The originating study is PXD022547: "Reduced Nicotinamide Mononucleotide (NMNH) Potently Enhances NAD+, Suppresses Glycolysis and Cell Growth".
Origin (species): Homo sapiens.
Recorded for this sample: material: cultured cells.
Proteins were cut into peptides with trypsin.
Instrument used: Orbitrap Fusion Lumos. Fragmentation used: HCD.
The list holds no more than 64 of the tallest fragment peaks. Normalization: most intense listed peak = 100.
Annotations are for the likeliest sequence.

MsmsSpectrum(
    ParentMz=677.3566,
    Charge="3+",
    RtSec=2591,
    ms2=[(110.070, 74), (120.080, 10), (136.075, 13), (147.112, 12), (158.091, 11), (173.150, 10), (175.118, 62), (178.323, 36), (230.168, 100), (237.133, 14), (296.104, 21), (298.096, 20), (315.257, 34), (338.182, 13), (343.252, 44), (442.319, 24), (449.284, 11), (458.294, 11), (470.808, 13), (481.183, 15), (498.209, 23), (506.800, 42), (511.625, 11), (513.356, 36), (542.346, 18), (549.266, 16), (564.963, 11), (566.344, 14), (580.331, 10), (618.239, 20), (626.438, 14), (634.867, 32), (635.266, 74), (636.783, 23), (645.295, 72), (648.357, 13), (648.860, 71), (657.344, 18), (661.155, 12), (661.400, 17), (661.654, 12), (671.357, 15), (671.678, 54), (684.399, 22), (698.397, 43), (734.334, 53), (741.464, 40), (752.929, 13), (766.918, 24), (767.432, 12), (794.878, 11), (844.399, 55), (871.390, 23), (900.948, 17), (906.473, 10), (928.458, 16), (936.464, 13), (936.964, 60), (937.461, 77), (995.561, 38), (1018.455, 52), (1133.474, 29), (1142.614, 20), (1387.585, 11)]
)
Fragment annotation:
- y1 +R, 175.118
- y2 +Y, 338.182
- y3 +C(+57.02), 498.209
- y4 +H, 635.266
- y5 +V, 734.334
- y6 +H, 871.390
- y7 +F, 1018.455
- y8 +D, 1133.474
- y9++ +R, 645.295
- y13++, 844.399
- b1 +(+229.16)-I, 343.252
- b2 +V, 442.319
- b3 +A, 513.356
- b4 +L, 626.438
- b5 +D, 741.464
- b6++ +R, 449.284
- b7++ +D, 506.800
- b8++ +F, 580.331
- b9++ +H, 648.860
- b10++ +V, 698.397
- b11++ +H, 766.918
- y1-NH3, 158.091
- y3-NH3, 481.183
- y4-NH3, 618.239
- y9-NH3++, 636.783
- y10-NH3, 1387.585
- b7-NH3, 995.561
- a1, 315.257
- precursor-NH3+++, 671.678
- internal HV, 237.133
- internal HC(+57.02), 298.096
- imm H, 110.070
- imm F, 120.080
- imm Y, 136.075
- intact tag, 230.168
Possible identities:
- (+229.16)-IVALDRDFHVHC(+57.02)YR (0.99)
Modified residues: a TMT 6/10/11-plex tag on the N-terminus and carbamidomethylation on C12
Formula: C88[13C]4H141N26[15N]O23S
Theoretical neutral mass: 2029.0519 Da
Bond coverage: 13 of 13
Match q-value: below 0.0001
Source protein: Lipoma-preferred partner (LPP, Q93052)
Protein positions: 555-568
Species: Homo sapiens
Residues the ladder does not order: none